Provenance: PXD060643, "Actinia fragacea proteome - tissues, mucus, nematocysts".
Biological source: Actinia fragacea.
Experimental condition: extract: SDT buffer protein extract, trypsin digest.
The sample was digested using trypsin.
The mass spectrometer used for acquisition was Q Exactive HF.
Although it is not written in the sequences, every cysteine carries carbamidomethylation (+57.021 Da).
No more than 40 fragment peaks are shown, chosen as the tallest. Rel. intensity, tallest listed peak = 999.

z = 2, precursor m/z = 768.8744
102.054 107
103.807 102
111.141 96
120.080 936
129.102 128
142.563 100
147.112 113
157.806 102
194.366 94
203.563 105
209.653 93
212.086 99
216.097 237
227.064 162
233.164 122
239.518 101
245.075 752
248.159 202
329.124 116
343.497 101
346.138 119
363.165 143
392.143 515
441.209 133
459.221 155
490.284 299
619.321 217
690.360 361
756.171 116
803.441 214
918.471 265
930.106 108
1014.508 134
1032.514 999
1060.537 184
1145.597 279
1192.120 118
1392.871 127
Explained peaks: 147.112 (y1 +K), 248.159 (y2 +T), 490.284 (y4 +LE), 619.321 (y5 +E), 690.360 (y6 +A), 803.441 (y7 +L), 918.471 (y8 +D), 1032.514 (y9 +N), 1145.597 (y10 +I), 245.075 (b2 +ED), 392.143 (b3 +F), 129.102 (y1-H2O), 1014.508 (y9-H2O), 227.064 (b2-H2O), 102.054 (a1), 120.080 (imm. F)
Likeliest peptide: EDFINDLAELETK
Match confidence: near certain
Modifications: none | Elemental formula: C67H105N15O26 | Theoretical neutral mass: 1535.7355 Da | Mass error: -0.8 ppm | Share of listed intensity explained: 68% | Bond coverage: 10 of 12 | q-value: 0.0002 | Stretches of unproven order: E1-D2, L10-E11